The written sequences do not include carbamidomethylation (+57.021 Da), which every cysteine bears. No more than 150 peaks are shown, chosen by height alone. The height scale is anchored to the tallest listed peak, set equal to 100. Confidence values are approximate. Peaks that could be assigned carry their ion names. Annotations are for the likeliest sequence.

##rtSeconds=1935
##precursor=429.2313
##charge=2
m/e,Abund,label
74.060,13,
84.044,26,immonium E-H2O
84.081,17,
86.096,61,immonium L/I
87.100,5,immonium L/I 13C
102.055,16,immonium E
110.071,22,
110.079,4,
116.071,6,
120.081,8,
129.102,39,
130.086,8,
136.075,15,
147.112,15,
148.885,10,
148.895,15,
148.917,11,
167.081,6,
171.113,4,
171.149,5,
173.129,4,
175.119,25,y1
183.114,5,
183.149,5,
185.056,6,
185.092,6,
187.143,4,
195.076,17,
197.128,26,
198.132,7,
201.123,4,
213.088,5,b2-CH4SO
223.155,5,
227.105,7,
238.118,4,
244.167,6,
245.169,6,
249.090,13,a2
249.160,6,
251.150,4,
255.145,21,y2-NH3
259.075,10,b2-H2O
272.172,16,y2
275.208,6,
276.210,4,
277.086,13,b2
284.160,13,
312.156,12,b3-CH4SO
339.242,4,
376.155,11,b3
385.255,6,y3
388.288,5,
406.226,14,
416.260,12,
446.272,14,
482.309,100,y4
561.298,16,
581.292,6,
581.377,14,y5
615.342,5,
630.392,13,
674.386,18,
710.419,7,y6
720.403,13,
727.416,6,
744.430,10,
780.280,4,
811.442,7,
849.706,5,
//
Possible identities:
1. M(ox)EVPLPR - near certain, 99%
Formula: C37H64N10O11S
Monoisotopic mass: 856.4477 Da
Mass error: +0.4 ppm
Matched intensity: 42%
Bond coverage: 6 of 6
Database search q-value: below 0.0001
Source protein: Transmembrane protein (TGME49_226500, S8G606)
Organism: Toxoplasma gondii
Order not shown by the fragments: none

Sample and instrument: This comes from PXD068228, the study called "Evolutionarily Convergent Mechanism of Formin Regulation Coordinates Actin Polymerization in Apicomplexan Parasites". The sample was obtained from Toxoplasma gondii ME49. Experimental condition: strain: ME49; extract: in-gel tryptic digest. Proteins were subjected to digestion with trypsin. Data were collected on Orbitrap Eclipse.